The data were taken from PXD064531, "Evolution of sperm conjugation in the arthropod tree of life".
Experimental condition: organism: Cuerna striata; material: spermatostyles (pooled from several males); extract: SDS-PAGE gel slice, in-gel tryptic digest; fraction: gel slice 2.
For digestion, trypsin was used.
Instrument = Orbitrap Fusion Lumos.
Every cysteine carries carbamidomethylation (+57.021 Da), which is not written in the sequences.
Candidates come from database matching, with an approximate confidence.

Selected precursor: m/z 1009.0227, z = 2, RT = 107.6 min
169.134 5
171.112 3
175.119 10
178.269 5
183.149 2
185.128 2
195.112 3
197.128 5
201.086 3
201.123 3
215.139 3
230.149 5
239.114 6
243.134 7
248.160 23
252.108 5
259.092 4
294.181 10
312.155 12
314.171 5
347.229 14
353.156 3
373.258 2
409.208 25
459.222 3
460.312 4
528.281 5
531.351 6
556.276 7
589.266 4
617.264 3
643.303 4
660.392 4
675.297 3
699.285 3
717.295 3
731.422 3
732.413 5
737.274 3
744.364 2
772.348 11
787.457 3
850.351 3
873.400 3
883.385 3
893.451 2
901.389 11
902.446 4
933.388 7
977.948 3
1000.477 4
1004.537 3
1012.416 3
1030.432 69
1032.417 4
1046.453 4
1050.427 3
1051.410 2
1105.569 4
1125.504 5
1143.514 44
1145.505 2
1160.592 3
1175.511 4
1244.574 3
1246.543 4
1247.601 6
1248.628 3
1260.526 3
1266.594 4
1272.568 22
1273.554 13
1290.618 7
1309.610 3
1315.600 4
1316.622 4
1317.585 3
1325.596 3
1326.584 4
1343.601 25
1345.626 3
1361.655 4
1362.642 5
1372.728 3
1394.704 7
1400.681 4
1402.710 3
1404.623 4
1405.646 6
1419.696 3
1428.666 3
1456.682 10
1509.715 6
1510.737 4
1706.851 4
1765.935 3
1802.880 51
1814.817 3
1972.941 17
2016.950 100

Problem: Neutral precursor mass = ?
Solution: Mass (neutral) 2016.031 Da, computed as (m/z − 1.00728) × 2.

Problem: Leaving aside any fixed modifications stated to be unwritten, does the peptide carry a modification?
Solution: No, there is none to report.

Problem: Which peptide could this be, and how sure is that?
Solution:
  ITPPVDFSEEELEAIVTK 99%

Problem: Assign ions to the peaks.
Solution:
ion	m/z
b2-18	197.128
b2	215.139
y2-18	230.149
y2	248.160
b3-18	294.181
y3	347.229
y4	460.312
y5	531.351
y6	660.392
y16-17^2	893.451
y10	1160.592
b11	1244.574
y12	1394.704
y13	1509.715

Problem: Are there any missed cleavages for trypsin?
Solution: No.

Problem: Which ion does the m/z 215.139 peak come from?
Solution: m/z 215.139 = b2; the first 2 residues (IT), charge 1+.